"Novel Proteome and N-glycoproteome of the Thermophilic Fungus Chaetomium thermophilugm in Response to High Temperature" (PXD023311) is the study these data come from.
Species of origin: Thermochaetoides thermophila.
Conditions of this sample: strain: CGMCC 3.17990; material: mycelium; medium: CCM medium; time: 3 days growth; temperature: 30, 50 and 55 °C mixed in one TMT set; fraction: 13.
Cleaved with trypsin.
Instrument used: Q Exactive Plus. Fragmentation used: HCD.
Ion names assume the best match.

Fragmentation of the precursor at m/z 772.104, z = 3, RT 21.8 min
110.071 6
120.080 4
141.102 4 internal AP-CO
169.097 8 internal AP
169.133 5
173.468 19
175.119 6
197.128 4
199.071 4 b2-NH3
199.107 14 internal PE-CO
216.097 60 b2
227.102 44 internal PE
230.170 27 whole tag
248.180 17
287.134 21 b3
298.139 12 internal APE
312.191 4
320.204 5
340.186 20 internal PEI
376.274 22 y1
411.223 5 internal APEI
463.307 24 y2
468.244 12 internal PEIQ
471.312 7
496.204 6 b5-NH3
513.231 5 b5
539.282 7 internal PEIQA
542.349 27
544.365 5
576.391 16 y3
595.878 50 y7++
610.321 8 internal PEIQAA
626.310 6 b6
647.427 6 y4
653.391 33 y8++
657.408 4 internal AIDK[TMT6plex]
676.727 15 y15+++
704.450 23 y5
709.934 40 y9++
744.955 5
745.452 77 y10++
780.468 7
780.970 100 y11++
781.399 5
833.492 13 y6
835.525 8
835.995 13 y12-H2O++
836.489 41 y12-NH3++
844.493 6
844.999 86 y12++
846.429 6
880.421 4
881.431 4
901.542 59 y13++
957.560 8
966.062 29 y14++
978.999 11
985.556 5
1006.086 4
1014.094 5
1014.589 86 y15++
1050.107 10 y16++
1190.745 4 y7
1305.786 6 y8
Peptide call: TNAPEIQAAIDK[TMT6plex]EGAISK[TMT6plex] (confidence 99%)
Molecular formula: C95[13C]8H174N24[15N]2O33
Monoisotopic mass: 2313.2946 Da
Matched intensity: 84%
Bond coverage: 16 of 17
Precursor neutral mass: 2313.290 Da
Order taken from the database: T1-N2